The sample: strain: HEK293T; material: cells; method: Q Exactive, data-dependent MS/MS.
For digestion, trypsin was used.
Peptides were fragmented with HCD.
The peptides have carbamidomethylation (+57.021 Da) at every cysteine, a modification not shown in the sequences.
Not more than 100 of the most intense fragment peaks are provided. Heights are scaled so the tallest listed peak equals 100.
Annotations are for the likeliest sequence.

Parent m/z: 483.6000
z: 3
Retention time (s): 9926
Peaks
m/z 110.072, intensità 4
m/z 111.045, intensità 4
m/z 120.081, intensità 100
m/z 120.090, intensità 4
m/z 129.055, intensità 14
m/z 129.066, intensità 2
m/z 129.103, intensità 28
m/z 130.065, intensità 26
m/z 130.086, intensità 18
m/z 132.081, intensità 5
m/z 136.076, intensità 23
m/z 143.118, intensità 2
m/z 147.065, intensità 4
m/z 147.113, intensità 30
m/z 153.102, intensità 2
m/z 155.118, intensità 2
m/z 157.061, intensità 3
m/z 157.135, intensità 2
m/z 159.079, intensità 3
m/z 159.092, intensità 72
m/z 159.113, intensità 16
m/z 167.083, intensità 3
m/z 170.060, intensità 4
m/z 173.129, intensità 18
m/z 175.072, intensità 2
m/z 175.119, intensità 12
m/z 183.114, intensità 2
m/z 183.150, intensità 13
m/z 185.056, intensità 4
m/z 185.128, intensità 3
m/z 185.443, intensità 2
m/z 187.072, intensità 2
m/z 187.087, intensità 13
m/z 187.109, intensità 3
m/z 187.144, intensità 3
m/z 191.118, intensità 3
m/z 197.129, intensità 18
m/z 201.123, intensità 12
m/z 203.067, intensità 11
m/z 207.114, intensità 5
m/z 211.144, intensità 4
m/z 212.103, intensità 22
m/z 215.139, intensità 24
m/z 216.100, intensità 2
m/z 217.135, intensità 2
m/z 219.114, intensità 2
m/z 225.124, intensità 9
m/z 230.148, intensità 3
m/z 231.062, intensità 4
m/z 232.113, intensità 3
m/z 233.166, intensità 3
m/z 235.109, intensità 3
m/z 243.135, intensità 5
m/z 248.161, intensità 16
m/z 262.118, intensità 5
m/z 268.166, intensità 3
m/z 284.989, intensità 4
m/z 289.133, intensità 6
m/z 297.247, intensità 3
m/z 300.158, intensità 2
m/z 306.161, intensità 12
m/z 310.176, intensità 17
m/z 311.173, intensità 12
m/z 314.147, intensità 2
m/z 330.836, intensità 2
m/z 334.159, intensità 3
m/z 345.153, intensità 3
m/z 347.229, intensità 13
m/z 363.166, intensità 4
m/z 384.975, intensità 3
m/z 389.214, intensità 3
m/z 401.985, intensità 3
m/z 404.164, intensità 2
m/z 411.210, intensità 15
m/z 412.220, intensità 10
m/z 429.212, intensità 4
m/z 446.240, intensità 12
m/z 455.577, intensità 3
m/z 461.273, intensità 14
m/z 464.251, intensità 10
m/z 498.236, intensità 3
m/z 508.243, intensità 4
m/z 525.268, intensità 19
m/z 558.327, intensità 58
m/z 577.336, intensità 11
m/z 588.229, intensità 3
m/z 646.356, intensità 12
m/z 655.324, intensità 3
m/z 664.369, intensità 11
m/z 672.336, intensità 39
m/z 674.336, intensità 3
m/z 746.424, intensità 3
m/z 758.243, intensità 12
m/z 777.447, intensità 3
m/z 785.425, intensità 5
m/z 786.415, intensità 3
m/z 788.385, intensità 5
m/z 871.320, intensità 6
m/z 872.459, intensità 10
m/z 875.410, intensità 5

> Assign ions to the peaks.
147.113 = y1+, 310.176 = y2+, 525.268 = y4+, 672.336 = y5+, 785.425 = y6+, 872.459 = y7+, 464.251 = b4+, 577.336 = b5+, 664.369 = b6+, 777.447 = b7+, 129.103 = y1-H2O+, 130.086 = y1-NH3+, 508.243 = y4-NH3+, 446.240 = b4-H2O+, 646.356 = b6-H2O+, 345.153 = int(FNT-H2O), 363.166 = int(FNT), 461.273 = int(LSLF), 120.081 = imm F, 136.076 = imm Y

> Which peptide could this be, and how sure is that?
{"KYATLSLFNTYK": 0.99}

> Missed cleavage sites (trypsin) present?
1 missed: after K1.